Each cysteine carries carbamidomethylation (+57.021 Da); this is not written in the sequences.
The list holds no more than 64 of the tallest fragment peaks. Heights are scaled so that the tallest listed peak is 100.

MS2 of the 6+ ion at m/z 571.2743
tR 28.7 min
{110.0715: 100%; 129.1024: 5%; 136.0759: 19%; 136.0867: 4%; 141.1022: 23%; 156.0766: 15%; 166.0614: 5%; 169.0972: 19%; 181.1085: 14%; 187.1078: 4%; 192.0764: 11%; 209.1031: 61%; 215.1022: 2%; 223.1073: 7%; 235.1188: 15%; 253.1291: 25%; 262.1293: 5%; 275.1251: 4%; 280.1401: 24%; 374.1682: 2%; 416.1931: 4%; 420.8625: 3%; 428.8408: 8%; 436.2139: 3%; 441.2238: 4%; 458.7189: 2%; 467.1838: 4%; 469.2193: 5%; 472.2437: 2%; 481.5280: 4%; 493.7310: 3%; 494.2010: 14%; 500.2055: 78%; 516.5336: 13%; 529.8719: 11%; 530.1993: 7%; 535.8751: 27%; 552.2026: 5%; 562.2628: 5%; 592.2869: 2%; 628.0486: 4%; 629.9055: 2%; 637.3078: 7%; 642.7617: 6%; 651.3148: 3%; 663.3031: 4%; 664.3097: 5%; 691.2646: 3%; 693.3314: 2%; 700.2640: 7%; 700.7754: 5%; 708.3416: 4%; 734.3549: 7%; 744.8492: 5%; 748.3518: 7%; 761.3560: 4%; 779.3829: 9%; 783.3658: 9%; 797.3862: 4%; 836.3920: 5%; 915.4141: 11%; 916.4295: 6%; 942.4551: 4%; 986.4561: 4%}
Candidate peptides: {"AHAPAPAYHPPAPAYHHAPAHHHAPAHGHYPH": "very likely, 90%"}
Mods: none; Chemical formula: C159H208N52O36; Calculated mass: 3421.6044 Da; Mass error: -0.7 ppm; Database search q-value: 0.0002; From protein: AAEL017471-PA (AaeL_AAEL017471, J9EAV9); Residues: 69-100; Taxon: Aedes aegypti; Neutral mass: 3421.602 Da
Peak annotations: imm H = 110.0715, imm Y = 136.0759, AP-CO internal = 141.1022, y1 = 156.0766, AP internal = 169.0972, a2 = 181.1085, b2 = 209.1031, y2-H2O = 235.1188, y2 = 253.1291, b3-H2O = 262.1293, HH internal = 275.1251, b3 = 280.1401, y6++ = 374.1682, y3 = 416.1931, y11+++ = 420.8625, b9++ = 458.7189, PAYH internal = 469.2193, y9++ = 493.7310, y10++ = 562.2628, PAPAYH internal = 637.3078, PAHGHY internal = 663.3031, b8 = 779.3829, y14++ = 783.3658, y23+++ = 836.3920, y8 = 915.4141, y9 = 986.4561

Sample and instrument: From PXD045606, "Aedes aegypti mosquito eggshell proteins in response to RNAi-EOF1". The sample was prepared from Aedes aegypti aegypti. Experimental condition: material: eggshell from mature ovarian follicles; extract: 6 M guanidine hydrochloride extraction, gel band; time: 4 days after blood meal. The enzyme used for digestion was trypsin. Instrument of acquisition: Q Exactive Plus.